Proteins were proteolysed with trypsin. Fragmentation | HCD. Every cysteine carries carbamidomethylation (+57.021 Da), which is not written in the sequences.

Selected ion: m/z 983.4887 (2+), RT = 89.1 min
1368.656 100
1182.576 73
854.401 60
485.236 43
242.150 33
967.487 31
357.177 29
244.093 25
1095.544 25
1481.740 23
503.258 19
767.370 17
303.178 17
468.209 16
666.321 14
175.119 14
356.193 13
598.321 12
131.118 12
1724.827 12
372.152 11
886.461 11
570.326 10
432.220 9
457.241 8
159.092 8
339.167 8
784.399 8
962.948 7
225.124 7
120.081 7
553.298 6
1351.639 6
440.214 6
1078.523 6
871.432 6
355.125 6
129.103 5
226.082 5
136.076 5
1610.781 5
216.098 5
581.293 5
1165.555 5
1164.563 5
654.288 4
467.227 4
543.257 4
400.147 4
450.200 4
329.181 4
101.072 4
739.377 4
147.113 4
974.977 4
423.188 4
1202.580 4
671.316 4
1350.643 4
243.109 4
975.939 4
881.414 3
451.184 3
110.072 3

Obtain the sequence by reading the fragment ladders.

The precursor has m/z 983.4887 and charge 2+, which gives a neutral mass of 1964.963 Da.

y series, reading in from the C-terminus, initial value water plus a proton (19.018):
y1 175.119: +156.101 = R
y2 303.178: +128.059 = Q
y3 432.220: +129.042 = E
y4 503.258: +71.038 = A
y5 666.321: +163.063 = Y
y6 767.370: +101.049 = T
y7 854.401: +87.031 = S
y8 967.487: +113.086 = L/I
y9 1095.544: +128.057 = Q
y10 1182.576: +87.032 = S
y11 1368.656: +186.080 = W
y12 1481.740: +113.084 = L/I
y13 1610.781: +129.041 = E
y14 1724.827: +114.046 = N
Spacing between the final y ion and MH+: 241.14 = a gap consistent with L/I + Q

Beginning at a proton (1.007), read the b ions from the N-terminus:
b2 242.150: +241.143 = a gap consistent with L/I + Q
b3 356.193: +114.043 = N
b4 485.236: +129.043 = E
b5 598.321: +113.085 = L/I
b6 784.399: +186.078 = W
b7 871.432: +87.033 = S

Combined: <gap 241.143>NELWSQLSTYAEQR. These steps give only the mass of each gap. Mass does not tell L from I, so L stands for either.

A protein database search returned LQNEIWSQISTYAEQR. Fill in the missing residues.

LQ weighs 241.143, for the gap of 241.143.
Peptide mass: 1964.959 Da (calculated).

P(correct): 99%
Annotation:
- y11, 1368.656
- y10, 1182.576
- y7, 854.401
- b4, 485.236
- b2, 242.150
- y8, 967.487
- int(NEI), 357.177
- int(NE), 244.093
- y9, 1095.544
- y12, 1481.740
- y4, 503.258
- y6, 767.370
- y2, 303.178
- b4-NH3, 468.209
- y5, 666.321
- y1, 175.119
- b3, 356.193
- b5, 598.321
- y14, 1724.827
- int(QNE), 372.152
- a5, 570.326
- y3, 432.220
- a4, 457.241
- W immonium, 159.092
- b3-NH3, 339.167
- b6, 784.399
- b2-NH3, 225.124
- y11-NH3, 1351.639
- y9-NH3, 1078.523
- b7, 871.432
- int(NE-H2O), 226.082
- Y immonium, 136.076
- y13, 1610.781
- int(SQ), 216.098
- b5-NH3, 581.293
- y10-NH3, 1165.555
- y10-H2O, 1164.563
- b4-H2O, 467.227
- int(NEIW), 543.257
- int(SQI), 329.181
- Q immonium, 101.072
- prec-NH3^2+, 974.977
- int(STYA), 423.188
- y11-H2O, 1350.643
- int(QN), 243.109